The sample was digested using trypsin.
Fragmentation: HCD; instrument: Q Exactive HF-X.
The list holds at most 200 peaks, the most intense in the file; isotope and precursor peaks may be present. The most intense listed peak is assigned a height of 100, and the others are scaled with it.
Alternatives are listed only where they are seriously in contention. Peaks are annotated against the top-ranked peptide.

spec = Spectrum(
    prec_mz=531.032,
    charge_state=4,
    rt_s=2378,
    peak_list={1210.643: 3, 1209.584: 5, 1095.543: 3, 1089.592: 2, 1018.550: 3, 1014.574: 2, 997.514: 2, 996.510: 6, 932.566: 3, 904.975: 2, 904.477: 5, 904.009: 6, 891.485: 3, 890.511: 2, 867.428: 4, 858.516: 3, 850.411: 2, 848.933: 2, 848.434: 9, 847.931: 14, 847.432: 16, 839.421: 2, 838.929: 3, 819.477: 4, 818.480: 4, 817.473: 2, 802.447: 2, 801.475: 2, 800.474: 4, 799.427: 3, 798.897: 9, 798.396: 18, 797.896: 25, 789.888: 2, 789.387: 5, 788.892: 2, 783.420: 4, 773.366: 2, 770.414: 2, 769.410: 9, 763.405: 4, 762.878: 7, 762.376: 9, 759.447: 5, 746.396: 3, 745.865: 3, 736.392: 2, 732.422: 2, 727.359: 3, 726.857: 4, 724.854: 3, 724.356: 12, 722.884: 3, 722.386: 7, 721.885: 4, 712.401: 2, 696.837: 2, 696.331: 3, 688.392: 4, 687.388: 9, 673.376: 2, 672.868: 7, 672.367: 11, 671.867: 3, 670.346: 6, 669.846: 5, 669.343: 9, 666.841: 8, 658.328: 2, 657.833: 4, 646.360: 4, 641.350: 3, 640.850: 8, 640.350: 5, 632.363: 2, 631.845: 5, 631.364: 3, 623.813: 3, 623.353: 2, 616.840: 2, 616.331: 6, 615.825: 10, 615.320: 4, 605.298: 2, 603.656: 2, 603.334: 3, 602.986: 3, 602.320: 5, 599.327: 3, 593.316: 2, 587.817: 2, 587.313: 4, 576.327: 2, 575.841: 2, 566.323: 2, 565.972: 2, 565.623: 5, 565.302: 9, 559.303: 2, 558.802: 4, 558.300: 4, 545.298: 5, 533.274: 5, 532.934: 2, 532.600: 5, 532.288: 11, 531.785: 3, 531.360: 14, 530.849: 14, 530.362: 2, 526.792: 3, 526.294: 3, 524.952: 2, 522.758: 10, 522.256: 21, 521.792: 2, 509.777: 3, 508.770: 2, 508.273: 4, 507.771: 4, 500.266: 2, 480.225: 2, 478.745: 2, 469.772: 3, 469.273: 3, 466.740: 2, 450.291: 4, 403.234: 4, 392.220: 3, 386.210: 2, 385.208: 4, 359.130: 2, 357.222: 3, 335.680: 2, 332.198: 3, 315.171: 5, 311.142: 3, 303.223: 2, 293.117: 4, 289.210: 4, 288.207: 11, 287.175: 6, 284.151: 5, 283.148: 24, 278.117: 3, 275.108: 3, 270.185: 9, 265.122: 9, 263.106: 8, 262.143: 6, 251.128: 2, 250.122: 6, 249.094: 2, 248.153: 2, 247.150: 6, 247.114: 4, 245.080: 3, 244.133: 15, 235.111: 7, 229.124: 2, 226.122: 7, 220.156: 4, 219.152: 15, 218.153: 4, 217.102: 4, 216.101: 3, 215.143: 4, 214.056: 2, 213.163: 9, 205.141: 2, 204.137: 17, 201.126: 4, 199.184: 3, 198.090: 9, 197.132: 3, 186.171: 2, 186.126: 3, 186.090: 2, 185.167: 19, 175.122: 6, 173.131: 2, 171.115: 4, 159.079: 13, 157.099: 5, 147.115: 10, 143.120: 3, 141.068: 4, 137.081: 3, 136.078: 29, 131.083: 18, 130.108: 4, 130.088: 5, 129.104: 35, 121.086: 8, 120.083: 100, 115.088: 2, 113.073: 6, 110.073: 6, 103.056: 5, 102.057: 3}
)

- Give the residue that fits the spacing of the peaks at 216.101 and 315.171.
  A gap of 99.070 fits valine (V), residue mass 99.068.

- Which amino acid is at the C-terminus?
  Lysine [K].

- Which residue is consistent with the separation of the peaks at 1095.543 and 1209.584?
  A gap of 114.041 fits asparagine (N), residue mass 114.043.

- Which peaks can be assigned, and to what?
  y1 at 147.115 | y2 at 204.137 | y7 at 867.428 | y9 at 1095.543 | y10 at 1209.584 | y10++ at 605.298 | y11++ at 669.343 | y12++ at 726.857 | y13++ at 762.376 | y14++ at 797.896 | y15++ at 847.432 | y16+++ at 602.986 | b2 at 159.079 | b3 at 216.101 | b4 at 315.171 | y1-H2O at 129.104 | y1-NH3 at 130.088 | y2-H2O at 186.126 | y14-H2O++ at 788.892 | y14-NH3++ at 789.387 | b2-H2O at 141.068 | b3-H2O at 198.090 | a2 at 131.083 | a4 at 287.175 | int(SGV-H2O) at 226.122 | int(SGV) at 244.133 | int(GVI) at 270.185 | int(AADK) at 386.210 | imm(E) at 102.057 | imm(F) at 120.083 | imm(F) iso1 at 121.086 | y1-H2O iso1 at 130.108 | y2 iso1 at 205.141 | y11++ iso1 at 669.846 | y11++ iso2 at 670.346 | y12++ iso1 at 727.359 | y13++ iso1 at 762.878 | y14-NH3++ iso1 at 789.888 | y14++ iso1 at 798.396 | y14++ iso2 at 798.897 | y15++ iso1 at 847.931 | y15++ iso2 at 848.434 | y15++ iso3 at 848.933

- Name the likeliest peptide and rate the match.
  1) ASGVIVAADKNVEMNRFDGK (prob. 99%)
Another precursor seems to contribute: FYEVNHIANVANAK/3 at m/z 530.61, with y2 at 218.153 | b2 at 311.142 | y3 at 332.198 | y4 at 403.234 | y7 at 687.388 | y8 at 800.474